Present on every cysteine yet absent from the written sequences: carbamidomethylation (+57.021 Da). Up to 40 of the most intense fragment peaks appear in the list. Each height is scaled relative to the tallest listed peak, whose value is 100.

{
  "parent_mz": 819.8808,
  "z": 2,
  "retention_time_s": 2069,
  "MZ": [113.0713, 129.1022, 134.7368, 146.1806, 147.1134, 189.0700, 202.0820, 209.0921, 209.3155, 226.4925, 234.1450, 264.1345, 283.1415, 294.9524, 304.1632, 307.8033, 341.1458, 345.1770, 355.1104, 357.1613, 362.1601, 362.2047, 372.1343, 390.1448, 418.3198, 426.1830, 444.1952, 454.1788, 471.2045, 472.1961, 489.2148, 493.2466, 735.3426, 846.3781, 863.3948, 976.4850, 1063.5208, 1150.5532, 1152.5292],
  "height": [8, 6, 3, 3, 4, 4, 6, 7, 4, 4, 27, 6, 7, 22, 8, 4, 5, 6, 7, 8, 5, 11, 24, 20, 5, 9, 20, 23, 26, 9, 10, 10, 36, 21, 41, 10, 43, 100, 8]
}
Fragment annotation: [(147.1134, "y1 +K"), (234.1450, "y2 +S"), (362.2047, "y3 +Q"), (493.2466, "y4 +M"), (735.3426, "y6 +NQ"), (863.3948, "y7 +Q"), (976.4850, "y8 +I"), (1063.5208, "y9 +S"), (1150.5532, "y10 +S"), (189.0700, "b2 +GM"), (390.1448, "b4 +NS"), (489.2148, "b5 +V"), (129.1022, "y1-H2O"), (345.1770, "y3-NH3"), (846.3781, "y7-NH3"), (372.1343, "b4-H2O"), (471.2045, "b5-H2O"), (202.0820, "NS internal")]
Rank 1: GMNSVSSIQNQMQSK (secure, 99%)
Modifications: none | Calculated mass: 1637.7501 Da | Mass error: -1.9 ppm | Bond coverage: 11 of 14 | Protein: CDC42 small effector protein 2 (CDC42SE2, Q9NRR3) | Organism: Homo sapiens | Precursor neutral mass: 1637.747 Da

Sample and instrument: organism=Homo sapiens. The method of fragmentation was HCD.